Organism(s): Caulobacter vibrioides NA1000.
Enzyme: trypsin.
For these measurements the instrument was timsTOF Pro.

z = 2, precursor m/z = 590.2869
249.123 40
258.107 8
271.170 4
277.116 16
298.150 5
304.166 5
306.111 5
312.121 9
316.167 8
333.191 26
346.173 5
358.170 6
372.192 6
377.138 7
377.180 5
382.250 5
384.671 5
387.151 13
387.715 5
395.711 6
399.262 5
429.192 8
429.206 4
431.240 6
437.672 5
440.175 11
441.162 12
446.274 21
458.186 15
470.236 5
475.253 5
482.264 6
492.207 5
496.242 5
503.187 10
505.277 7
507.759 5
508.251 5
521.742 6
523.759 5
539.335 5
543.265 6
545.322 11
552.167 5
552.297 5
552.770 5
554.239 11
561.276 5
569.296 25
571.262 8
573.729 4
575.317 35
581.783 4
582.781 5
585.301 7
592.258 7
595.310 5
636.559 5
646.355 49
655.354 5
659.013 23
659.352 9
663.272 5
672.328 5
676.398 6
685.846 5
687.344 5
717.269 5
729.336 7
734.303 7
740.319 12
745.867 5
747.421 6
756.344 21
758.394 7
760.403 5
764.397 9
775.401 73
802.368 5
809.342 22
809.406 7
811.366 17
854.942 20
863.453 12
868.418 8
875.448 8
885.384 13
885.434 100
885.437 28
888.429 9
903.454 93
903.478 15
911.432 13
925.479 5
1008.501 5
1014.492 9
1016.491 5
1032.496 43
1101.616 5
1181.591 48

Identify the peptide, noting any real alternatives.
FEQEAELWK (99%)

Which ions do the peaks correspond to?
249.123 a2; 277.116 b2; 316.167 y2-NH3; 333.191 y2; 377.180 a3; 387.151 internal EQE; 446.274 y3; 458.186 internal EQEA; 575.317 y4; 646.355 y5; 717.269 b6-NH3; 734.303 b6; 775.401 y6; 885.437 y7-H2O; 903.454 y7; 1014.492 y8-H2O; 1032.496 y8

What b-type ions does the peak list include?
b2 and b6.